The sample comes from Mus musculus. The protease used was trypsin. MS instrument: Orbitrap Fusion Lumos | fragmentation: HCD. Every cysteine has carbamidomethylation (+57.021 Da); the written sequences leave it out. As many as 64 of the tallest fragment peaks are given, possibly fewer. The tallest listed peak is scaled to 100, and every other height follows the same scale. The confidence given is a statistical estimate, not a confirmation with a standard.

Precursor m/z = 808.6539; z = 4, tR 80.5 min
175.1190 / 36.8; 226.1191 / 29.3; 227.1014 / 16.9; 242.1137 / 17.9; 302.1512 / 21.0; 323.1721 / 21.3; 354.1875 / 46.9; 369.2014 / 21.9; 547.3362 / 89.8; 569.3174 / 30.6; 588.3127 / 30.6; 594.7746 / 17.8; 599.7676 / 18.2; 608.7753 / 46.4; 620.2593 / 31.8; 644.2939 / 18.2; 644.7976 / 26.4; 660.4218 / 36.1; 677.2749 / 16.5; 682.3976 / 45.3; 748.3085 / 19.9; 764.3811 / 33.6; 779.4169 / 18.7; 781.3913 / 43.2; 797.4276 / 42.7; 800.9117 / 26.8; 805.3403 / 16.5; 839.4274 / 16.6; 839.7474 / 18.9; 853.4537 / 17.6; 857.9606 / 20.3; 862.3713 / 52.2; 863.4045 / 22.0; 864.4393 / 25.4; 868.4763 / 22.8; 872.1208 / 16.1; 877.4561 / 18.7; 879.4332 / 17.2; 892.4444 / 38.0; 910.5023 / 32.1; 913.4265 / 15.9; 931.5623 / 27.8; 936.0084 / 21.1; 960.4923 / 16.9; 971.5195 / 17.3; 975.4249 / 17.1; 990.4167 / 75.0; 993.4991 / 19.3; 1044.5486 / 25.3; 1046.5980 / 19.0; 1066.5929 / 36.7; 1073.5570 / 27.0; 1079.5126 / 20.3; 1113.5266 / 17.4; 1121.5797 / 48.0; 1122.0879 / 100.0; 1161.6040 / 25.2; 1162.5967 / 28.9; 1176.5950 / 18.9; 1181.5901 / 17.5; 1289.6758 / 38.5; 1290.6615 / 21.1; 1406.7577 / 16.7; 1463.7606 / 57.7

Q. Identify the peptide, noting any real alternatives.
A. RAGS[Phospho]PAGAGGQPGFAGVLHGPQDGVIDLTVGHR
Confidence: 99%

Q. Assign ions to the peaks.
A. 175.12 y1, 226.12 QP internal, 302.15 PGF internal, 354.19 b4-H3PO4, 369.20 y3, 569.32 y5, 620.26 b6, 677.27 b7, 682.40 y6, 748.31 b8, 764.38 b10-H3PO4, 779.42 y7-H2O, 797.43 y7, 800.91 y15²⁺, 805.34 b9, 862.37 b10, 864.44 b20-H3PO4²⁺, 892.44 b11-H3PO4, 910.50 y8, 913.43 b20²⁺, 990.42 b11, 1044.55 y20²⁺, 1066.59 y10, 1121.58 y22²⁺, 1122.09 y22²⁺ iso1, 1176.60 y23-H2O²⁺, 1406.76 y13, 1463.76 y14